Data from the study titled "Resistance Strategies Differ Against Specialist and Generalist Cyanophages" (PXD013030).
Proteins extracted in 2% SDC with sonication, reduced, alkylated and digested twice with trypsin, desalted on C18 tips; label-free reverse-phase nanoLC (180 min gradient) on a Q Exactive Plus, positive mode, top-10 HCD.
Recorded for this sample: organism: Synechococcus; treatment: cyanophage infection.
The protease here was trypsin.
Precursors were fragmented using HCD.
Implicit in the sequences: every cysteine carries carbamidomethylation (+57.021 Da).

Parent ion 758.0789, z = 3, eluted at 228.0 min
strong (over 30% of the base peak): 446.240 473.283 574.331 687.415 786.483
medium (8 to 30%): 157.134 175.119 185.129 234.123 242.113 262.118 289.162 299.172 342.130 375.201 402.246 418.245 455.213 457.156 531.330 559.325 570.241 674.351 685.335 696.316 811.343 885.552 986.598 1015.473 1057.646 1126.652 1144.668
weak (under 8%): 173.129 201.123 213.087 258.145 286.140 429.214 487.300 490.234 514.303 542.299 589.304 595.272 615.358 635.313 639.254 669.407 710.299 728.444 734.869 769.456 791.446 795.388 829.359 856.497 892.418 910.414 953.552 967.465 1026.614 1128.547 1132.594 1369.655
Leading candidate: ALNFIDPDEISATVVLTALNR (almost certain)
PTMs: none; Elemental formula: C101H166N26O33; Cleavages seen: 17 of 20; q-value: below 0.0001; Observed mass: 2271.215 Da; Order taken from the database: A1-L2, P7-E9
Ion assignments:
y7	786.483
y5	574.331
y6	687.415
y4	473.283
b4	446.240
b3	299.172
y8	885.552
y9	986.598
b5	559.325
y3	402.246
y11	1144.668
a4	418.245
a2	157.134
b6	674.351
b2	185.129
b9	1015.473
internal NF	262.118
internal DPDE	457.156
y2	289.162
internal NF-CO	234.123
y1	175.119
internal PDE	342.130
internal PDEI	455.213
y10	1057.646
internal LNF	375.201
a5	531.330
y11-H2O	1126.652
b10	1128.547
b13-H2O	1369.655
internal DP	213.087
internal IS	201.123
internal IS-CO	173.129
b5-NH3	542.299
b4-NH3	429.214
y7-NH3	769.456
y6-H2O	669.407